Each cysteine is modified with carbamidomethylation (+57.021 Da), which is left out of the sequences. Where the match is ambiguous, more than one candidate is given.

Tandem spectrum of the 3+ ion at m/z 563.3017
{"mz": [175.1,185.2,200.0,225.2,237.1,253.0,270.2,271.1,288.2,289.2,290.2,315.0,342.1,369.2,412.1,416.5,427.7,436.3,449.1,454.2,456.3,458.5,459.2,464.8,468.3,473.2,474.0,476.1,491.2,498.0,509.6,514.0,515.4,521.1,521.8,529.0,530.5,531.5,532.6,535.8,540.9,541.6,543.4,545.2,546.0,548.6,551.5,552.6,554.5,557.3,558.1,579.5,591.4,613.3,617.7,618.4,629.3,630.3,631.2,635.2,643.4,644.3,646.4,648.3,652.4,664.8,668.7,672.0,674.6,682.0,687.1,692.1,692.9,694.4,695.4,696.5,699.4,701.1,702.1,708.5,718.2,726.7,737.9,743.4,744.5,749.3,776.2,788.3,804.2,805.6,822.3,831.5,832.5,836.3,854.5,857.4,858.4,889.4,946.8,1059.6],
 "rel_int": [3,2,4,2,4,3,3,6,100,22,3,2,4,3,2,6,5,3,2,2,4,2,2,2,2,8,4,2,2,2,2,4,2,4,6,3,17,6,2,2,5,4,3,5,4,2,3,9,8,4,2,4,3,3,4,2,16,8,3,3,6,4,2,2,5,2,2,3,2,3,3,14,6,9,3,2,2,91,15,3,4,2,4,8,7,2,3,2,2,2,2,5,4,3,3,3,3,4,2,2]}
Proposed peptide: LRVPLDHNNPEDLR [very high]
Mods: none
Calculated mass: 1686.8802 Da
Matched intensity: 50%
From protein: Aminopeptidase (L860_05535, A0A9X5LV98)
Position in protein: 17-30
Taxon: Cutibacterium granulosum
Neutral mass: 1686.883 Da
Order not shown by the fragments: L1-V3, P4-L5, P10-E11
Peak annotations: 288.2 = y2; 701.1 = b12++; 530.5 = b9++; 629.3 = y5; 692.1 = b12-H2O++; 694.4 = b6; 630.3 = y5 isotope; 743.4 = y6; 473.2 = b8++; 643.4 = b11++; 831.5 = b7; 579.5 = b5; 857.4 = y7; 175.1 = y1; 695.4 = b6 isotope; 369.2 = b3; 1059.6 = b9

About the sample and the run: The sample was sourced from Cutibacterium granulosum DSM 20700. Proteolytic enzyme: trypsin. MS instrument: Orbitrap Fusion Lumos | fragmentation: CID. Fragments were measured at unit resolution, so match them within 0.5 m/z.